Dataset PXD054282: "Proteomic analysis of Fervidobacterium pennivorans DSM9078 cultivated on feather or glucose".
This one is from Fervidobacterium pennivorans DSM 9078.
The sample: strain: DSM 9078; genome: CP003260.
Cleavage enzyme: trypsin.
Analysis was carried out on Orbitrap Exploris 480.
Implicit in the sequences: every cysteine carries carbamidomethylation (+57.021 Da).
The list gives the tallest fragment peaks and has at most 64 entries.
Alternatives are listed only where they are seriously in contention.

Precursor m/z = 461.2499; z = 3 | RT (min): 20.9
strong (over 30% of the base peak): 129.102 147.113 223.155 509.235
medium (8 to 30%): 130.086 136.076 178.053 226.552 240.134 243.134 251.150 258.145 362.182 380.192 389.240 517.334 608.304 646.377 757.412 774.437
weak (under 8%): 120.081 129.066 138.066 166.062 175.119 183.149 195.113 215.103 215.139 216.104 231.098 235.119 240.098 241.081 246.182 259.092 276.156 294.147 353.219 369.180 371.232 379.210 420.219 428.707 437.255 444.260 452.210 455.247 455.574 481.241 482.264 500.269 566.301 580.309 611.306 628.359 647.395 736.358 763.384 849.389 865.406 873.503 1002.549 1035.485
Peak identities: 129.102 y1-H2O, 130.086 y1-NH3, 147.113 y1, 215.139 int IE-CO, 223.155 a2, 231.098 int EE-CO, 241.081 int EE-H2O, 243.134 int IE, 251.150 b2, 258.145 y2-H2O, 259.092 int EE, 276.156 y2, 362.182 b3-H2O, 371.232 y3-H2O, 379.210 y6-NH3^2, 380.192 b3, 389.240 y3, 437.255 y7^2, 455.247 precursor-H2O^3, 455.574 precursor-NH3^3, 481.241 a4, 500.269 int EKLE, 509.235 b4, 517.334 y4, 566.301 y9^2, 580.309 a5, 608.304 b5, 646.377 y5, 736.358 b6, 757.412 y6-NH3, 774.437 y6, 865.406 b7, 873.503 y7, 1002.549 y8
First choice: HIEEVQEKLEK (confidence 0.99)
Formula: C60H100N16O21
Precursor mass error: +2.2 ppm
Matched intensity: 74%
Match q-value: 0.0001
Species: Fervidobacterium pennivorans
Stretches of unproven order: H1-I2